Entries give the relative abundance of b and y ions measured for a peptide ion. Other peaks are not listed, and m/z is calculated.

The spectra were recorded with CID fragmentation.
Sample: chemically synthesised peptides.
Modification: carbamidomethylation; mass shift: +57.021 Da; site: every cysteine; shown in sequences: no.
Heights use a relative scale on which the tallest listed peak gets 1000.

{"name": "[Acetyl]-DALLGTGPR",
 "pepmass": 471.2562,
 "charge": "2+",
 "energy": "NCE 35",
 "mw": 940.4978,
 "m_z": [175.119, 229.082, 272.172, 329.193, 342.166, 357.219, 392.737, 430.241, 455.250, 487.262, 512.271, 600.346, 613.319, 670.341, 713.430, 767.393],
 "intensity": [20, 40, 110, 290, 310, 50, 90, 110, 770, 1000, 120, 390, 330, 50, 30, 10],
 "ann": ["y1", "b2", "y2", "y3", "b3", "y7^2+", "y8^2+", "y4", "b4", "y5", "b5", "y6", "b6", "b7", "y7", "b8"]}

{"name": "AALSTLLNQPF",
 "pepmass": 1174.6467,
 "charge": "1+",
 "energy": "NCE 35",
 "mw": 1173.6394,
 "m_z": [505.241, 557.329, 618.325, 670.413, 731.409, 784.456, 832.456, 912.515, 919.488, 1009.568, 1032.572],
 "intensity": [20, 60, 30, 80, 60, 70, 20, 1000, 20, 40, 20],
 "ann": ["y4", "b6", "y5", "b7", "y6", "b8", "y7", "b9", "y8", "b10", "y9"]}

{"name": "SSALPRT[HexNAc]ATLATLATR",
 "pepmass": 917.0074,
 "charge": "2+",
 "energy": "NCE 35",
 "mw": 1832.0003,
 "m_z": [276.167, 347.204, 359.193, 456.245, 460.288, 544.783, 561.336, 601.325, 612.346, 632.373, 636.843, 687.367, 689.388, 737.915, 743.909, 745.457, 779.428, 794.457, 829.952, 846.504, 873.491, 987.511, 1088.558, 1201.642, 1221.668, 1272.679, 1373.727, 1474.822, 1486.811, 1557.848, 1587.906, 1658.896],
 "intensity": [40, 60, 50, 20, 80, 50, 160, 20, 180, 270, 120, 20, 20, 1000, 10, 210, 60, 710, 180, 260, 260, 50, 90, 100, 410, 160, 160, 130, 260, 230, 120, 400],
 "ann": ["y2", "y3", "b4", "b5", "y4", "b9^2+", "y5", "b10^2+", "b6", "y6", "b11^2+", "b12^2+", "y11^2+", "y12^2+", "b13^2+", "y7", "b14^2+", "y13^2+", "b15^2+", "y8", "y15^2+", "b8", "b9", "b10", "y10", "b11", "b12", "y12", "b13", "b14", "y13", "b15"]}

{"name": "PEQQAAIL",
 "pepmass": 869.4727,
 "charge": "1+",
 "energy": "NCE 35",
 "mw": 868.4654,
 "m_z": [355.161, 483.220, 515.319, 554.257, 625.294, 643.377, 738.378],
 "intensity": [160, 140, 10, 130, 480, 20, 1000],
 "ann": ["b3", "b4", "y5", "b5", "b6", "y6", "b7"]}

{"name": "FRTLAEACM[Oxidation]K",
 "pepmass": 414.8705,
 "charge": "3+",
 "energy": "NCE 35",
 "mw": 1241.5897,
 "m_z": [147.113, 227.593, 259.658, 263.112, 294.148, 295.176, 304.177, 327.633, 359.698, 363.151, 395.216, 405.224, 454.179, 470.217, 475.232, 518.309, 525.216, 548.749, 589.346, 654.259, 718.388, 725.296, 789.425],
 "intensity": [20, 30, 110, 360, 80, 670, 30, 260, 1000, 300, 530, 200, 590, 30, 50, 310, 990, 60, 580, 510, 210, 90, 20],
 "ann": ["y1", "y3^2+", "b4^2+", "y4^2+", "y2", "b5^2+", "b2", "y5^2+", "b6^2+", "y6^2+", "b7^2+", "b3", "y3", "y8^2+", "b8^2+", "b4", "y4", "b9^2+", "b5", "y5", "b6", "y6", "b7"]}

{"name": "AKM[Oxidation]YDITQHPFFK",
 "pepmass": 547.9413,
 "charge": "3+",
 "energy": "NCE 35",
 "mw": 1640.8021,
 "m_z": [200.139, 294.181, 338.184, 347.175, 369.678, 402.214, 420.202, 441.250, 452.737, 484.231, 509.279, 510.238, 538.302, 566.793, 625.265, 648.325, 674.821, 675.361, 721.842, 738.349, 748.356, 785.890, 803.420, 839.397, 904.468, 967.455, 1017.552, 1104.514, 1132.579],
 "intensity": [104, 52, 78, 39, 26, 26, 39, 78, 117, 39, 351, 247, 559, 26, 273, 273, 65, 247, 1000, 65, 208, 39, 104, 39, 91, 65, 26, 13, 13],
 "ann": ["b2", "y2", "y5^2+", "b3", "b6^2+", "y6^2+", "b7^2+", "y3", "y7^2+", "b8^2+", "y8^2+", "b4", "y4", "y9^2+", "b5", "y10^2+", "b11^2+", "y5", "y11^2+", "b6", "b12^2+", "y12^2+", "y6", "b7", "y7", "b8", "y8", "b9", "y9"]}

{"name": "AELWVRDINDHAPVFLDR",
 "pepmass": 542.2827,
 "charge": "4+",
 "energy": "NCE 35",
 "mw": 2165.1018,
 "m_z": [201.087, 314.171, 373.713, 403.230, 474.237, 477.761, 492.269, 500.250, 506.588, 523.271, 535.275, 550.298, 556.294, 592.296, 618.320, 649.367, 656.015, 664.671, 675.333, 699.029, 706.352, 710.852, 746.420, 808.913, 882.447],
 "intensity": [50, 20, 40, 30, 40, 20, 40, 20, 20, 130, 20, 30, 70, 30, 260, 20, 1000, 10, 30, 100, 30, 60, 40, 70, 20],
 "ann": ["b2", "b3", "y6^2+", "y3", "b12^3+", "y8^2+", "b8^2+", "b4", "b13^3+", "y13^3+", "y9^2+", "y4", "y14^3+", "y10^2+", "y15^3+", "y5", "y16^3+", "b17^3+", "b11^2+", "y17^3+", "y12^2+", "b12^2+", "y6", "b14^2+", "b15^2+"]}

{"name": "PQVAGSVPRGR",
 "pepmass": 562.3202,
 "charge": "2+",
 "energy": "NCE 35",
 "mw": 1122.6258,
 "m_z": [175.119, 226.119, 232.140, 325.187, 336.201, 364.712, 388.242, 396.224, 400.230, 449.764, 453.246, 475.264, 485.294, 513.794, 540.278, 584.363, 639.346, 671.395, 728.416, 736.399, 799.453, 892.500, 898.522, 949.521, 1026.580],
 "intensity": [70, 1000, 120, 470, 30, 30, 40, 180, 120, 210, 80, 60, 530, 370, 100, 100, 40, 140, 340, 20, 490, 110, 380, 110, 10],
 "ann": ["y1", "b2", "y2", "b3", "y6^2+", "y7^2+", "y3", "b4", "y8^2+", "y9^2+", "b5", "b10^2+", "y4", "y10^2+", "b6", "y5", "b7", "y6", "y7", "b8", "y8", "b9", "y9", "b10", "y10"]}

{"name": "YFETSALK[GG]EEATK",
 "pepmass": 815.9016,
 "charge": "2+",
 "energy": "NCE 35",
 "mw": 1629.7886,
 "m_z": [248.160, 311.139, 319.198, 410.214, 440.182, 448.240, 466.756, 502.275, 527.764, 541.229, 545.791, 577.283, 592.285, 596.314, 628.261, 656.806, 660.836, 692.325, 699.298, 734.370, 742.849, 819.421, 932.505, 1003.542, 1054.520, 1090.574, 1183.563, 1191.622, 1312.606, 1320.664, 1383.643, 1467.733, 1484.690],
 "intensity": [60, 320, 190, 20, 200, 340, 40, 40, 40, 210, 50, 830, 70, 130, 100, 30, 510, 40, 200, 250, 40, 70, 1000, 810, 410, 850, 220, 780, 210, 450, 200, 30, 210],
 "ann": ["y2", "b2", "y3", "y6^2+", "b3", "y4", "y7^2+", "y8^2+", "b8^2+", "b4", "y9^2+", "y5", "b9^2+", "y10^2+", "b5", "b10^2+", "y11^2+", "b11^2+", "b6", "y12^2+", "b12^2+", "y6", "y7", "y8", "b8", "y9", "b9", "y10", "b10", "y11", "b11", "y12", "b12"]}

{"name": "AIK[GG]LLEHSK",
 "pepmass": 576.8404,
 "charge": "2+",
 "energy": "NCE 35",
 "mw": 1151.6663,
 "m_z": [185.128, 234.145, 270.679, 363.711, 371.204, 391.742, 427.266, 460.272, 484.780, 500.246, 503.788, 540.350, 541.322, 613.330, 653.434, 726.414, 782.477, 919.536, 968.552, 1006.568],
 "intensity": [20, 70, 10, 10, 160, 10, 350, 20, 1000, 270, 30, 130, 130, 300, 120, 600, 100, 160, 190, 100],
 "ann": ["b2", "y2", "b4^2+", "y6^2+", "y3", "b6^2+", "b3", "b7^2+", "y7^2+", "y4", "b8^2+", "b4", "y8^2+", "y5", "b5", "y6", "b6", "b7", "y7", "b8"]}

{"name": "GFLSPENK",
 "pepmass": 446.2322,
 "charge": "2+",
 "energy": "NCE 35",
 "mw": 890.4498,
 "m_z": [147.113, 205.097, 261.156, 318.181, 344.187, 405.213, 417.721, 487.251, 574.283, 631.309, 687.367, 745.352],
 "intensity": [10, 380, 40, 360, 190, 270, 30, 430, 1000, 20, 840, 30],
 "ann": ["y1", "b2", "y2", "b3", "y6^2+", "b4", "y7^2+", "y4", "y5", "b6", "y6", "b7"]}

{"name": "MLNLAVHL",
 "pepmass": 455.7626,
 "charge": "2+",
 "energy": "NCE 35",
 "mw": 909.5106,
 "m_z": [245.132, 269.161, 333.700, 359.175, 368.229, 390.215, 439.266, 472.259, 543.296, 552.350, 642.364, 666.393, 779.477],
 "intensity": [320, 130, 20, 170, 140, 180, 310, 90, 70, 190, 60, 1000, 160],
 "ann": ["b2", "y2", "y6^2+", "b3", "y3", "b7^2+", "y4", "b4", "b5", "y5", "b6", "y6", "y7"]}

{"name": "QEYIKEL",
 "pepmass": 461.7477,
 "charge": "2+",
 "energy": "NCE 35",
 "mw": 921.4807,
 "m_z": [258.108, 261.145, 333.197, 389.239, 396.200, 421.172, 502.324, 534.256, 662.351, 665.387, 791.393, 794.429],
 "intensity": [70, 40, 110, 1000, 90, 30, 140, 30, 30, 160, 50, 10],
 "ann": ["b2", "y2", "y5^2+", "y3", "b6^2+", "b3", "y4", "b4", "b5", "y5", "b6", "y6"]}

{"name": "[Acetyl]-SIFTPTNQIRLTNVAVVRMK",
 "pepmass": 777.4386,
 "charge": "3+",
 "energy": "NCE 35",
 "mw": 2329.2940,
 "m_z": [243.134, 390.202, 491.250, 533.323, 632.391, 643.890, 700.432, 703.428, 707.888, 764.910, 802.497, 814.444, 821.483, 872.007, 899.497, 916.540, 920.533, 931.452, 949.031, 971.057, 1017.587, 1027.081, 1044.536, 1092.602],
 "intensity": [20, 60, 70, 20, 30, 30, 30, 80, 10, 20, 20, 30, 30, 40, 20, 30, 1000, 10, 30, 430, 10, 20, 230, 10],
 "ann": ["b2", "b3", "b4", "y4", "y5", "y11^2+", "y12^2+", "y6", "b12^2+", "b13^2+", "y7", "b14^2+", "y14^2+", "y15^2+", "b16^2+", "y8", "y16^2+", "b8", "b17^2+", "y17^2+", "y9", "b18^2+", "b9", "b19^2+"]}